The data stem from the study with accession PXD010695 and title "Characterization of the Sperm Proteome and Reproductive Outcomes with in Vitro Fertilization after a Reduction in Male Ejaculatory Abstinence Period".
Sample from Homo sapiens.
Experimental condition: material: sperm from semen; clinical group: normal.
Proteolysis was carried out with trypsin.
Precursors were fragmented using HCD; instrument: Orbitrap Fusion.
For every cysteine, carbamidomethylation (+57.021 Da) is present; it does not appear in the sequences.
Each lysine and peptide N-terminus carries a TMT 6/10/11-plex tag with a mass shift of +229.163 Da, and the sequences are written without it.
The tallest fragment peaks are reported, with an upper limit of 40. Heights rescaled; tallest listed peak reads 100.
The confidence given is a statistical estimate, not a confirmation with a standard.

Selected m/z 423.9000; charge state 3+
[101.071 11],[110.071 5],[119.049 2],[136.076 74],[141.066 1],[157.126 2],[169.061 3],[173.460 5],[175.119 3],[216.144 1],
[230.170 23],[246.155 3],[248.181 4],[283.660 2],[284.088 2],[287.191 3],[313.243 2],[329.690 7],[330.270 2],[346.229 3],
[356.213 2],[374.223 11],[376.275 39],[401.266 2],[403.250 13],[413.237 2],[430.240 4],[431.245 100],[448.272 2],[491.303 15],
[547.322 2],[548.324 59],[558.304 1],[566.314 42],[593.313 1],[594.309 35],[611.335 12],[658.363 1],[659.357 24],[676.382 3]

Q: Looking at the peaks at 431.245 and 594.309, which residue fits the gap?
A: The difference is 163.064, which corresponds to tyrosine (Y), residue mass 163.063.

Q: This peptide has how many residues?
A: It contains 8 residues.

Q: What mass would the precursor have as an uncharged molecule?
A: In daltons, 1268.678, from (m/z − 1.00728) × 3.

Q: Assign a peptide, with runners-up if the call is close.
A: GSGYQGDK [0.99]

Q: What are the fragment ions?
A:
  101.071 immonium Q
  136.076 immonium Y
  230.170 intact tag
  246.155 y2^2
  287.191 b1
  329.690 y4-H2O^2
  346.229 a2
  356.213 b2-H2O
  374.223 b2
  376.275 y1
  403.250 a3
  413.237 b3-H2O
  431.245 b3
  491.303 y2
  548.324 y3
  566.314 a4
  594.309 b4
  659.357 y4-NH3
  676.382 y4

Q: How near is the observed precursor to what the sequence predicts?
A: +1.2 ppm, based on a calculated m/z of 423.8995.

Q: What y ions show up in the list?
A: y1, y2, y3 and y4.

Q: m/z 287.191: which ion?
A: m/z 287.191 = b1; the first residue (G), charge 1+.

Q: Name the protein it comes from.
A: Dipeptidyl peptidase 4 (DPP4, P27487), residues 582 to 589.